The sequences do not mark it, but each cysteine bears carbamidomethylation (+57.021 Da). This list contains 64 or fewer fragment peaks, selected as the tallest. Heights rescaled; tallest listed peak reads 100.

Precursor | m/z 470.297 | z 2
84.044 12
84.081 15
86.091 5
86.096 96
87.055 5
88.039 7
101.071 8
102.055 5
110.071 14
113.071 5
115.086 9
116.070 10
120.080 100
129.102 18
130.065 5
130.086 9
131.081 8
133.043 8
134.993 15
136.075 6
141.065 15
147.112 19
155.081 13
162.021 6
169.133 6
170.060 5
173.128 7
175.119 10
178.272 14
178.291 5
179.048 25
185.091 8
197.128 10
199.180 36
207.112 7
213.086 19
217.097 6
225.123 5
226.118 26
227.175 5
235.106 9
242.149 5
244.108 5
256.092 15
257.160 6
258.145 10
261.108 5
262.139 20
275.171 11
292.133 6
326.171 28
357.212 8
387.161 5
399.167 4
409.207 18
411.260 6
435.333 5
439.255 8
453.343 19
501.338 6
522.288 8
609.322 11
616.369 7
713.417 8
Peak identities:
* 147.112 = y1
* 275.171 = y2
* 501.338 = y4
* 616.369 = y5
* 713.417 = y6
* 357.212 = y6^2+
* 227.175 = b2
* 439.255 = b4
* 129.102 = y1-H2O
* 130.086 = y1-NH3
* 257.160 = y2-H2O
* 258.145 = y2-NH3
* 199.180 = a2
* 411.260 = a4
* 326.171 = LPD internal
* 84.044 = imm Q-NH3
* 84.081 = imm K-NH3
* 86.096 = imm L/I
* 88.039 = imm D
* 101.071 = imm Q
Assignment: LLPDLIQK (confidence 0.80)
Observed mass: 938.579 Da

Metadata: The analysed material came from Homo sapiens. Experimental condition: material: conditioned medium; strain: follower subpopulation. The sample was digested using trypsin. Acquisition: HCD on Thermo Orbitrap Fusion Lumos Tribrid.